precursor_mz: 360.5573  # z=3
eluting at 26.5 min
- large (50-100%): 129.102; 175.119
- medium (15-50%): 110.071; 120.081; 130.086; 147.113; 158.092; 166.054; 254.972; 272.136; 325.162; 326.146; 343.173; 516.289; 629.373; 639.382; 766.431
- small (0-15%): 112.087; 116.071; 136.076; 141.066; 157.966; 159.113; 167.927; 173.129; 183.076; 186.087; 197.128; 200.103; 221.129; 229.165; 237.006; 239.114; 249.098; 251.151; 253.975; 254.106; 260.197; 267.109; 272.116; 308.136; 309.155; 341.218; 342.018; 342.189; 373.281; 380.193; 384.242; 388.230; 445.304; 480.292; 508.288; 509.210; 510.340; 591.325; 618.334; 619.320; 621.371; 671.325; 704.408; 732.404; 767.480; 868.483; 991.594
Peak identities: [(129.102, "y1-H2O"), (110.071, "imm. H"), (147.113, "y1"), (130.086, "y1-NH3"), (639.382, "y5"), (767.480, "y6"), (380.193, "internal EHL"), (200.103, "b2"), (183.076, "b2-NH3"), (991.594, "y8-NH3"), (260.197, "y2"), (621.371, "y5-H2O"), (510.340, "y4"), (508.288, "internal IKEH"), (384.242, "y6++"), (373.281, "y3")]
Proposed sequence: AQIKEHLLK, probability 0.99
PTMs: none
Mass error: +0.2 ppm
Backbone bonds with an ion: 7 of 8
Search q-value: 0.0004
Observed mass: 1078.650 Da
Order not shown by the fragments: A1-Q2

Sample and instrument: In terms of species, the sample is from Homo sapiens. The sample: material: lung tumor tissue; clinical group: non-small cell lung carcinoma; extract: MHC class I immunoprecipitation (W6/32), eluted peptides. Which protease was used? None; the peptides were measured undigested. The peptides were measured on orbitrap.